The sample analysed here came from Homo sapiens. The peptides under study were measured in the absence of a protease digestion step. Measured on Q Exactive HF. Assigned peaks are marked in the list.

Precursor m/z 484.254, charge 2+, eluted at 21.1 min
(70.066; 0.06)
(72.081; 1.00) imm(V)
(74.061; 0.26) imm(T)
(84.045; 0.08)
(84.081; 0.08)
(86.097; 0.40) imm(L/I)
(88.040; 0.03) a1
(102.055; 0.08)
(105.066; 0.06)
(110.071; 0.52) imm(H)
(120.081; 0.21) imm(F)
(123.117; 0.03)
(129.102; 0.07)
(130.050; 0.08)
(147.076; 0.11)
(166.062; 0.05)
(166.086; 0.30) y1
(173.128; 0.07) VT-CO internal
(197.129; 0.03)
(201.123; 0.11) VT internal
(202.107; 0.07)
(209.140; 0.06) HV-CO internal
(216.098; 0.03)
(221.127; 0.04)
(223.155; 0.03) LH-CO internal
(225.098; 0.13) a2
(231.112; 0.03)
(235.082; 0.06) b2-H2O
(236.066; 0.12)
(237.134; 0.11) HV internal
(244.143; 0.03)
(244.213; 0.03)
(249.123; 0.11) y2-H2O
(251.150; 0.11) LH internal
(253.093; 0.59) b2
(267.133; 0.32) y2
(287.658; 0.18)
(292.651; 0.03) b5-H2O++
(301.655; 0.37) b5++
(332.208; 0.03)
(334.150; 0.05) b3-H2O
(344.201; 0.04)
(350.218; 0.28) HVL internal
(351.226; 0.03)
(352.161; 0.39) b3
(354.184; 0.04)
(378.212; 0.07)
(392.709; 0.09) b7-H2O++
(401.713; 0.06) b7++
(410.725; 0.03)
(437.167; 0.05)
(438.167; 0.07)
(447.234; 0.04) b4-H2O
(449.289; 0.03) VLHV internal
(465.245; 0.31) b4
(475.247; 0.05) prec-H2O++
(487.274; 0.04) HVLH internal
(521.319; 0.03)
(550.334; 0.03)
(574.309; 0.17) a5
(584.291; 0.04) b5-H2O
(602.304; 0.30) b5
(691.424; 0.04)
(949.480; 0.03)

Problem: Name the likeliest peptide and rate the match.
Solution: DHVLHVTF
Reliability: 99%

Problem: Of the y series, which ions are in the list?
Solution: y1 and y2.

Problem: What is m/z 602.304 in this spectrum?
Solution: The ion observed at m/z 602.304 is b5. It represents the first 5 residues (DHVLH), charge 1+.